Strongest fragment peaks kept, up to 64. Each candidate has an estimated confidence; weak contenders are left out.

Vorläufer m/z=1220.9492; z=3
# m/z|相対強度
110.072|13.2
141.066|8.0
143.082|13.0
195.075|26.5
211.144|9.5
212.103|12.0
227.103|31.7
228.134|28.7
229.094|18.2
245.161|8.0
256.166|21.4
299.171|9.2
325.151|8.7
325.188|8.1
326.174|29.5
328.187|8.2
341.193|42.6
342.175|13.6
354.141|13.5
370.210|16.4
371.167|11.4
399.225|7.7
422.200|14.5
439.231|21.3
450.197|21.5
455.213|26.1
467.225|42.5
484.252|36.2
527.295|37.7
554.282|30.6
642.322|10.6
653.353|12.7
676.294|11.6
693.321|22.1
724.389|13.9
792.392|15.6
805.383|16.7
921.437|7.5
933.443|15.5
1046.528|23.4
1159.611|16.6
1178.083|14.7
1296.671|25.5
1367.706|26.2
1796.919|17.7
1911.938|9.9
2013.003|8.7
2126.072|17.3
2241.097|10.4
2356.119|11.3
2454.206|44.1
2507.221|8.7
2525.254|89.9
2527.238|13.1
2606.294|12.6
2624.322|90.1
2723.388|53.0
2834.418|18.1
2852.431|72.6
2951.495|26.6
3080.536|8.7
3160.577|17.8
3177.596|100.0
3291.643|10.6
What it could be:
#1 AALNNPEVEVVAVNDLTDANMLAHLLQYDSVHGK (very high)
Elemental formula: C159H254N44O53S | Monoisotopic mass: 3659.8254 Da | Precursor mass error: +0.1 ppm | Intensity explained: 88% | Backbone bonds with an ion: 26 of 33 | Protein match: Glyceraldehyde-3-phosphate dehydrogenase 1 (gapA, P09124) | Protein's organism: Bacillus subtilis | Precursor neutral mass: 3659.826 Da | Residues whose order the peaks leave open: A19-L22, S30-V31, H32-K34
Peak assignments: 341.193 -> y3 | 527.295 -> y5 | 642.322 -> y6 | 805.383 -> y7 | 933.443 -> y8 | 467.225 -> y8++ | 1046.528 -> y9 | 1159.611 -> y10 | 1296.671 -> y11 | 1367.706 -> y12 | 1796.919 -> y16 | 1911.938 -> y17 | 2013.003 -> y18 | 2126.072 -> y19 | 2241.097 -> y20 | 1178.083 -> y21++ | 2454.206 -> y22 | 2525.254 -> y23 | 2624.322 -> y24 | 2723.388 -> y25 | 2852.431 -> y26 | 2951.495 -> y27 | 3080.536 -> y28 | 3177.596 -> y29 | 3291.643 -> y30 | 143.082 -> b2 | 256.166 -> b3 | 370.210 -> b4 | 484.252 -> b5 | 2507.221 -> y23-H2O | 2606.294 -> y24-H2O | 2834.418 -> y26-H2O | 3160.577 -> y29-NH3 | 693.321 -> b7-NH3 | 792.392 -> b8-NH3 | 921.437 -> b9-NH3 | 212.103 -> int(NP) | 227.103 -> int(PE) | 228.134 -> int(LN) | 229.094 -> int(NN) | 299.171 -> int(ALN) | 326.174 -> int(PEV) | 328.187 -> int(VEV) | 342.175 -> int(LNN) | 399.225 -> int(EVVA) | 439.231 -> int(LNNP) | 455.213 -> int(PEVE) | 554.282 -> int(PEVEV) | 653.353 -> int(PEVEVV) | 110.072 -> imm H

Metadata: Material from Bacillus subtilis subsp. subtilis str. 168 was analysed. Conditions of this sample: strain: 168. Enzyme: trypsin. The instrument was Q Exactive.